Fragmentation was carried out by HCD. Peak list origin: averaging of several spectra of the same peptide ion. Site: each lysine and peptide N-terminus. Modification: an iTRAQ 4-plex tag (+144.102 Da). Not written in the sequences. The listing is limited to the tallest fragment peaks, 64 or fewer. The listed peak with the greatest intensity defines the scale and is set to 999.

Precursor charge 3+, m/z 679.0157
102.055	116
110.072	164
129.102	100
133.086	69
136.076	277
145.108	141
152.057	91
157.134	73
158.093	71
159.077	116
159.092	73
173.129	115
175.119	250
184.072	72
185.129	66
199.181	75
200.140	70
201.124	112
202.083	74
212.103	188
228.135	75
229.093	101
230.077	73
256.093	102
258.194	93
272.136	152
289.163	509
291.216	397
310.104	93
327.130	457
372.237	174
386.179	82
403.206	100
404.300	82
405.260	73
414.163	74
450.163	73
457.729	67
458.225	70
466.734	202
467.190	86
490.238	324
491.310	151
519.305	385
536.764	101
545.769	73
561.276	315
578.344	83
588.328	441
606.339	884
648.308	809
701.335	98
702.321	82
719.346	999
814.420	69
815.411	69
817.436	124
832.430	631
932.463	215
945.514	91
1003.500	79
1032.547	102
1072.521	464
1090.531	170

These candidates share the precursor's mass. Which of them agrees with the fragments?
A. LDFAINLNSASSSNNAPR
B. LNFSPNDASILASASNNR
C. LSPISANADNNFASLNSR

It's B: LNFSPNDASILASASNNR. Matching the b and y ions to the spectrum gives 2 for A, 18 for B and 2 for C.

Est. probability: 99%
Peak annotations:
145.108 → cleaved tag
157.134 → int. LA-CO
158.093 → y1-NH3
159.077 → int. AS
173.129 → int. SI-CO
175.119 → y1
184.072 → int. SN-H2O
185.129 → int. LA
201.124 → int. SI
202.083 → int. SN
212.103 → int. PN
229.093 → int. NN
230.077 → int. ND
258.194 → b1
272.136 → y2-NH3
289.163 → y2
327.130 → int. PND
372.237 → b2
386.179 → y3-NH3
403.206 → y3
414.163 → int. SPND
490.238 → y4
491.310 → a3
519.305 → b3
561.276 → y5
578.344 → a4
588.328 → b4-H2O
606.339 → b4
648.308 → y6
701.335 → y7-H2O
702.321 → y7-NH3
719.346 → y7
814.420 → y8-H2O
815.411 → y8-NH3
817.436 → b6
832.430 → y8
932.463 → b7
945.514 → y9
1003.500 → b8
1032.547 → y10
1072.521 → b9-H2O
1090.531 → b9